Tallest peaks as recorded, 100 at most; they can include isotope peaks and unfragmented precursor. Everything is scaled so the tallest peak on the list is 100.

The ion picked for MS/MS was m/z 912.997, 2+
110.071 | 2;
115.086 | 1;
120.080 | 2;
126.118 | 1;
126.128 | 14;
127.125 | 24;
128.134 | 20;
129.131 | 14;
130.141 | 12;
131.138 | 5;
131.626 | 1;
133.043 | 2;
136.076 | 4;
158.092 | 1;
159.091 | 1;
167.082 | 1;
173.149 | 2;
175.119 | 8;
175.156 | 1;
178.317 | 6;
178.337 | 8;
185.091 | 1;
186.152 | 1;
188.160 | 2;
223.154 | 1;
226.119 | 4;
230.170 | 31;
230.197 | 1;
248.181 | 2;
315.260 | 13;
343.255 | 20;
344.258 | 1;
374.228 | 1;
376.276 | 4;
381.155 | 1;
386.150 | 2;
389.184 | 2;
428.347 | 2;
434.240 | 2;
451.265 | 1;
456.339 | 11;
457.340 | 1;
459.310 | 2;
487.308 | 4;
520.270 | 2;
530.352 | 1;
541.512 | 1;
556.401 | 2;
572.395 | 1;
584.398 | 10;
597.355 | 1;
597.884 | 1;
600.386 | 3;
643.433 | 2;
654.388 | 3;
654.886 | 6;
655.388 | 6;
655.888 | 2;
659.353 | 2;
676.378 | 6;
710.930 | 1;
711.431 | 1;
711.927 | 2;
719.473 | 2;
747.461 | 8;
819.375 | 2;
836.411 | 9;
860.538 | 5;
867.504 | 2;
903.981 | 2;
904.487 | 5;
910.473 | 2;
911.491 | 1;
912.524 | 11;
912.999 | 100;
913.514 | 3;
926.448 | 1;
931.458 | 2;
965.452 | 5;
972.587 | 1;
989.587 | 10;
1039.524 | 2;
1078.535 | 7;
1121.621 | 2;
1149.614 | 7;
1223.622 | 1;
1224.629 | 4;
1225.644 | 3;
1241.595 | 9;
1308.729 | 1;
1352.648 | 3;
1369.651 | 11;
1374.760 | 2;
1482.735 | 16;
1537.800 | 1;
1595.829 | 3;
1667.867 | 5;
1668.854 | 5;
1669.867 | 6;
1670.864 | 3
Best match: (+229.16)-ILQYLEC(+57.02)PQYLR (prob. 0.99)
Modified residues: a TMT 6/10/11-plex tag on the N-terminus and carbamidomethylation on C7
Molecular formula: C81[13C]4H134N19[15N]O22S
Theoretical neutral mass: 1823.9807 Da
Species: Homo sapiens
Assignments: 912.999 [precursor^2], 230.170 [whole tag], 127.125 [reporter ion], 128.134 [reporter ion], 343.255 [b1], 1482.735 [y11], 126.128 [reporter ion], 129.131 [reporter ion], 315.260 [a1], 130.141 [reporter ion], 1369.651 [y10], 456.339 [b2], 989.587 [b6], 584.398 [b3], 836.411 [y6], 1241.595 [y9], 747.461 [b4], 175.119 [y1], 1078.535 [y8], 1149.614 [b7], 676.378 [y5], 965.452 [y7], 131.138 [reporter ion], 860.538 [b5], 904.487 [precursor-NH3^2], 226.119 [internal PQ], 136.076 [imm(Y)], 1352.648 [y10-NH3], 659.353 [y5-NH3], 903.981 [precursor-H2O^2], 389.184 [internal PQY], 819.375 [y6-NH3], 428.347 [a2], 434.240 [y3-NH3], 556.401 [a3], 1121.621 [a7], 386.150 [internal C(+57.02)PQ], 133.043 [imm(C(cam))], 1537.800 [b10], 344.258 [b1 isotope], 451.265 [y3], 158.092 [y1-NH3], 126.118 [reporter ion], 457.340 [b2 isotope]

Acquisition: The sample was sourced from Homo sapiens. Experimental condition: material: cultured cells. Proteins were cut into peptides with trypsin. MS/MS on Orbitrap Fusion Lumos, fragmentation by HCD.